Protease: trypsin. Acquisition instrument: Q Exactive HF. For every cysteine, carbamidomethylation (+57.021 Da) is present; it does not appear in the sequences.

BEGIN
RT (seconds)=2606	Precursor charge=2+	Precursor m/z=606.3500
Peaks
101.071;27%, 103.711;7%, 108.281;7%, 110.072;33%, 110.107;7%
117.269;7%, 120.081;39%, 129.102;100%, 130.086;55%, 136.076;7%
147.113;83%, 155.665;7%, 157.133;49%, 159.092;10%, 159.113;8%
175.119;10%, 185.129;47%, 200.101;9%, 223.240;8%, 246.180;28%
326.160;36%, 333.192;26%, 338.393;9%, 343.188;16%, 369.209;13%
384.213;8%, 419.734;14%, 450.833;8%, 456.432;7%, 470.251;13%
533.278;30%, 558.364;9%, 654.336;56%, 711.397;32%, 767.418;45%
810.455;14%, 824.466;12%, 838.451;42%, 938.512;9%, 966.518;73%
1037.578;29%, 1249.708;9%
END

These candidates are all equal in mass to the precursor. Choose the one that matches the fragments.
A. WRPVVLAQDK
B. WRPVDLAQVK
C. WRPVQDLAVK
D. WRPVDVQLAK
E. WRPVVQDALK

B fits best. Matched b and y ions per candidate: 2 for A, 10 for B, 4 for C, 4 for D and 2 for E.

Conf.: 99%
Peak assignments: immonium Q 101.07, y1-H2O 129.10, y1-NH3 130.09, y1 147.11, int LA-CO 157.13, immonium W 159.09, int LA 185.13, y2 246.18, b2-NH3 326.16, b2 343.19, b6++ 384.21, b7++ 419.73, y5 558.36, b5 654.34, b6 767.42, b7 838.45, b8 966.52